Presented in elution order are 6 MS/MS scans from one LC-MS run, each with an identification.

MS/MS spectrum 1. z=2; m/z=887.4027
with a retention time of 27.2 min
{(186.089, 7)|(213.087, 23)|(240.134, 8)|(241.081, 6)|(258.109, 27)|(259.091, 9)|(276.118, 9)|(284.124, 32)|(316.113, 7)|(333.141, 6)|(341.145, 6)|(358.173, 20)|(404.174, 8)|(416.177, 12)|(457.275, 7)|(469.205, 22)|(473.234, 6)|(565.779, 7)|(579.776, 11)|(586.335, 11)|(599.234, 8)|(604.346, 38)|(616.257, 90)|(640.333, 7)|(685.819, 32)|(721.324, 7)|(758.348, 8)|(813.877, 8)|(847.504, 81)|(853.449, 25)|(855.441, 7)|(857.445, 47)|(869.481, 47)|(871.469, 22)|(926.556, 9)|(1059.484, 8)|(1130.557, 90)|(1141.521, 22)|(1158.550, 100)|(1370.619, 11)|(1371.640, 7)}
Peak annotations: {"276.118": "y2", "333.141": "y3", "404.174": "y4", "616.257": "y6", "416.177": "b4", "1059.484": "b10", "1158.550": "b11", "579.776": "b11++", "1370.619": "b13", "685.819": "b13++", "813.877": "b16++", "258.109": "y2-H2O", "259.091": "y2-NH3", "316.113": "y3-NH3", "599.234": "y6-NH3", "284.124": "b3-NH3", "1141.521": "b11-NH3", "1130.557": "a11", "186.089": "internal GQ", "213.087": "internal PD", "341.145": "internal PDAG", "469.205": "internal PDAGQ"}
Potential peptides:
* KGDDQSRQSGVPDAGQE - 90%
PTMs: none; Error: -0.9 ppm; Order not shown by the fragments: K1-D4, Q5-G10, P12-D13

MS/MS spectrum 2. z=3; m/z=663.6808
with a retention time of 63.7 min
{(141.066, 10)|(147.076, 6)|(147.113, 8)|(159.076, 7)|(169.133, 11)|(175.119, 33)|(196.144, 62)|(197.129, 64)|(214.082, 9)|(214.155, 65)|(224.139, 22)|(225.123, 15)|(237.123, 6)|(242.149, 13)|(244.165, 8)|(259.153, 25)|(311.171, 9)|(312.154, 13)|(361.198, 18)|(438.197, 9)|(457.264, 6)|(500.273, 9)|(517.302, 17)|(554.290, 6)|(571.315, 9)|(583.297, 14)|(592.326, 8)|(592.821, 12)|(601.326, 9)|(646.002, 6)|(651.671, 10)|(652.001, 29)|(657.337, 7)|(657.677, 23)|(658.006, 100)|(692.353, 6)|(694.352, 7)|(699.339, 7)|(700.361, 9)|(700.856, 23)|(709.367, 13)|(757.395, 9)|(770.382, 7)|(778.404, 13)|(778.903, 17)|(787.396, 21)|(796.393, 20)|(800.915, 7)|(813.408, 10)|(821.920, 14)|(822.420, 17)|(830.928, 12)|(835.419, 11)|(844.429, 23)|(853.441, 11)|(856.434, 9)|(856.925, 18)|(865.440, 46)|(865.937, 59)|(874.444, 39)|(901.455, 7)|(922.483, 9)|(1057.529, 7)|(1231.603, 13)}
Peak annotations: {"175.119": "y1", "361.198": "y2", "517.302": "y3", "259.153": "y3++", "601.326": "y9++", "709.367": "y11++", "830.928": "y14++", "874.444": "y15++", "583.297": "y15+++", "242.149": "b2", "901.455": "b9", "500.273": "y3-NH3", "592.326": "y9-H2O++", "592.821": "y9-NH3++", "657.337": "y10-NH3++", "700.361": "y11-H2O++", "700.856": "y11-NH3++", "778.404": "y13-H2O++", "778.903": "y13-NH3++", "821.920": "y14-H2O++", "822.420": "y14-NH3++", "865.440": "y15-H2O++", "865.937": "y15-NH3++", "224.139": "b2-H2O", "225.123": "b2-NH3", "311.171": "b3-H2O", "312.154": "b3-NH3", "554.290": "b6-H2O", "214.155": "a2", "657.677": "prec-H2O+++", "658.006": "prec-NH3+++"}
Potential peptides:
* QLSSGVSEIRQTADRWR - 99%
PTMs: none; Error: +0.9 ppm; Protein's organism: Equus caballus; Order not shown by the fragments: Q1-L2, S4-V6, S7-E8, R10-D14

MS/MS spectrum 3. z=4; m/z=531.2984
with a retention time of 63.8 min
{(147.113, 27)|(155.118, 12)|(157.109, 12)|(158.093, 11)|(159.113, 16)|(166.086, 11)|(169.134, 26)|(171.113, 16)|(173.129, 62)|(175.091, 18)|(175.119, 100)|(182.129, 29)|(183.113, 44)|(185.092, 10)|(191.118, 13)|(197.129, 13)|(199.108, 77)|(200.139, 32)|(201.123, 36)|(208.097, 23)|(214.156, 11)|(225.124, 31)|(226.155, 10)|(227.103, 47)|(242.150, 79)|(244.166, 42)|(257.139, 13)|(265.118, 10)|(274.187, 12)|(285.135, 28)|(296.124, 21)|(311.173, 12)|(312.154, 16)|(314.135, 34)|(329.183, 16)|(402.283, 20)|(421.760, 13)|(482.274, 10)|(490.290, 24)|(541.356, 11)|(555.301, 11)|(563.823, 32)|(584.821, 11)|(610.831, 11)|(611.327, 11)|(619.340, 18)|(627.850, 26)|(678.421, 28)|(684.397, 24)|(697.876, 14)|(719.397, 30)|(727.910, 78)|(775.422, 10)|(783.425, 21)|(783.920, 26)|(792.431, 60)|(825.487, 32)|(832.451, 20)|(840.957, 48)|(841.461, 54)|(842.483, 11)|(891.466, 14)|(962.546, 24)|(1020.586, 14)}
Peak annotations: {"175.119": "y1", "274.187": "y2", "402.283": "y3", "421.760": "y6++", "490.290": "y7++", "563.823": "y8++", "627.850": "y9++", "684.397": "y10++", "727.910": "y11++", "792.431": "y12++", "840.957": "y13++", "242.150": "b2", "157.109": "y1-H2O", "158.093": "y1-NH3", "541.356": "y4-NH3", "678.421": "y5-NH3", "825.487": "y6-NH3", "962.546": "y7-NH3", "619.340": "y9-NH3++", "719.397": "y11-NH3++", "783.425": "y12-H2O++", "783.920": "y12-NH3++", "832.451": "y13-NH3++", "225.124": "b2-NH3", "214.156": "a2", "171.113": "internal TP-CO", "173.129": "internal VT-CO", "183.113": "internal VT-H2O", "199.108": "internal TP", "201.123": "internal VT", "227.103": "internal PE", "257.139": "internal FH-CO", "285.135": "internal FH", "296.124": "internal PES-H2O", "311.173": "internal QVT-H2O", "314.135": "internal PES", "329.183": "internal QVT", "841.461": "y13++ isotope"}
Potential peptides:
* IQVTPESLQFHFHRKVR - 99%
PTMs: none; Error: +2.3 ppm; Order not shown by the fragments: I1-Q2, V3-T4, F12-R14

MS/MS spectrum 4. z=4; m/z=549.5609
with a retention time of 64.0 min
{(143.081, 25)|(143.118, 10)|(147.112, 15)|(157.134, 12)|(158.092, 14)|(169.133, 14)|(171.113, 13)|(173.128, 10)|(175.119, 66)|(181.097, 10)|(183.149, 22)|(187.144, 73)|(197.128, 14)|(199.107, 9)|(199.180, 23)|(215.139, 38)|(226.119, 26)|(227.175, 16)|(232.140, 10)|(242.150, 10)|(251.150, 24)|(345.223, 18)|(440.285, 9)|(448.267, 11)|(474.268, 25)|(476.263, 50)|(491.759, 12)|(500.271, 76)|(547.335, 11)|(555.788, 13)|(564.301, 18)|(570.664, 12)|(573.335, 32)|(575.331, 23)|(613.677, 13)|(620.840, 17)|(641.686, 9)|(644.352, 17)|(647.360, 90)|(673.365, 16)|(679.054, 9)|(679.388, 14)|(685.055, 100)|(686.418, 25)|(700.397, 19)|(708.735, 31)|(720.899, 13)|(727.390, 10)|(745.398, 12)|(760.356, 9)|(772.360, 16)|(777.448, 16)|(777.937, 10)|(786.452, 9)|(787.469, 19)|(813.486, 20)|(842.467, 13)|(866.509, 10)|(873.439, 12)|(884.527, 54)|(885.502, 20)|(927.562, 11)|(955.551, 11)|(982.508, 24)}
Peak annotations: {"175.119": "y1", "500.271": "y8++", "564.301": "y9++", "620.840": "y10++", "720.899": "y12++", "777.448": "y13++", "570.664": "y14+++", "613.677": "y15+++", "647.360": "y16+++", "685.055": "y17+++", "708.735": "y18+++", "143.081": "b2", "842.467": "b8", "955.551": "b9", "158.092": "y1-NH3", "982.508": "y8-NH3", "491.759": "y8-NH3++", "555.788": "y9-NH3++", "927.562": "a9"}
Potential peptides:
* AALTERLSLIQPSREQVQR - 99%
PTMs: none; Error: -1.7 ppm; Order not shown by the fragments: P12-Q18

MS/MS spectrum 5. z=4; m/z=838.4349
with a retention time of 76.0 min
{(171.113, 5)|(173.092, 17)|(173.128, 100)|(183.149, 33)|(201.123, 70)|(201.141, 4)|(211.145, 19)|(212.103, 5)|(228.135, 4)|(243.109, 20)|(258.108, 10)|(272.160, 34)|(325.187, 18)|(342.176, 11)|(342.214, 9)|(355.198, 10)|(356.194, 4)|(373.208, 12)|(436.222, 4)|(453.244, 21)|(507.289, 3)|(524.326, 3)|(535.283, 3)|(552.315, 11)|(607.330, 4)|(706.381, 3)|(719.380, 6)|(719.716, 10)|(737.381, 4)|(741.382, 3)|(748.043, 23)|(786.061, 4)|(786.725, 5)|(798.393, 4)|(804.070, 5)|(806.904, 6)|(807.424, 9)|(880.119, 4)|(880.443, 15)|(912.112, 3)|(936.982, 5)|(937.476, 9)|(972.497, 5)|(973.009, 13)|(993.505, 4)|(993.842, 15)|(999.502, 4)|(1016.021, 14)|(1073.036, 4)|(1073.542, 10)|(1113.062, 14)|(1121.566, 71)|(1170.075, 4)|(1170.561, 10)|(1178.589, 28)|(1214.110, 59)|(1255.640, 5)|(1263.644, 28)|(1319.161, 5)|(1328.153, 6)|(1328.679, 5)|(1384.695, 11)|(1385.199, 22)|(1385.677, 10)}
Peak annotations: {"806.904": "y14++", "880.443": "y15++", "936.982": "y16++", "972.497": "y17++", "1016.021": "y18++", "1073.036": "y19++", "1121.566": "y20++", "748.043": "y20+++", "1178.589": "y21++", "786.061": "y21+++", "1214.110": "y22++", "1263.644": "y23++", "1384.695": "y25++", "993.505": "y27+++", "201.123": "b2", "272.160": "b3", "373.208": "b4", "258.108": "y2-H2O", "741.382": "y12-NH3++", "798.393": "y14-NH3++", "1113.062": "y20-NH3++", "1170.075": "y21-NH3++", "1319.161": "y24-NH3++", "355.198": "b4-H2O", "807.424": "b8-H2O", "173.128": "a2", "171.113": "internal VA", "173.092": "internal AT", "183.149": "internal PL-CO", "211.145": "internal PL", "212.103": "internal NP", "228.135": "internal LN", "243.109": "internal NQ", "325.187": "internal PLN", "342.176": "internal NQV", "356.194": "internal LNQ", "453.244": "internal PLNQ", "552.315": "internal PLNQV", "937.476": "y16++ isotope", "993.842": "y27+++ isotope", "1385.199": "y25++ isotope"}
Potential peptides:
* TVATPLNQVANPNSAIFGGARPREEVQKEQE - 90%
PTMs: none; Error: +2.7 ppm; Protein's organism: Equus caballus; Order not shown by the fragments: T1-V2, P5-L6, N7-Q8, G18-E31

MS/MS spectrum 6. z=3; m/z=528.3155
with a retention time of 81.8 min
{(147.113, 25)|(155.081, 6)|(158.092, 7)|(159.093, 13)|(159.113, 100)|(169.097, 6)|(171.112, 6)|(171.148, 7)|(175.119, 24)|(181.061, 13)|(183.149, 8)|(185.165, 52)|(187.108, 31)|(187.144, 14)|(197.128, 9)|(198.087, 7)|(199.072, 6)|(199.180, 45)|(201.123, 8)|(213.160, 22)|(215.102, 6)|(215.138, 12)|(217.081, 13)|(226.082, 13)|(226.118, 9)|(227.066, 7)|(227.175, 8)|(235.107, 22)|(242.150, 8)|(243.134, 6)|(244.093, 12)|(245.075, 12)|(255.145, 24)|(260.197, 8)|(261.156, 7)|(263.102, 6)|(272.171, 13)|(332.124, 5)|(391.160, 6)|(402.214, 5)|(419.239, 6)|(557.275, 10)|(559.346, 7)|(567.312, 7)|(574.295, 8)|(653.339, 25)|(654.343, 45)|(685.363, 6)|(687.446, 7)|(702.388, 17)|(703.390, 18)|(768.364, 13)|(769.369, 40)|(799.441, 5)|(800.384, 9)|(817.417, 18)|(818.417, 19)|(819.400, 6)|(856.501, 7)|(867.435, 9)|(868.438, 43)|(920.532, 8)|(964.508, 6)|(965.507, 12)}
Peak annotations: {"147.113": "y1", "260.197": "y2", "187.144": "y3++", "559.346": "y5", "687.446": "y6", "213.160": "b2", "185.165": "a2", "159.093": "Imm-W"}
Potential peptides:
* IVVLGNNWKEGLLK - 90%
PTMs: none; Error: +0.3 ppm; Protein's organism: Equus caballus; Order not shown by the fragments: I1-V2, V3-W8, E10-G11
Likely interfering peptide: SVVDSFFPR (2+), giving y1 175.119, b2 187.108, y2 272.171, y3 419.239, y5 653.339, y6 768.364, y7 867.435

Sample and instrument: Sample from Equus caballus. The peptides come from proteins digested with trypsin. Acquired with HCD fragmentation.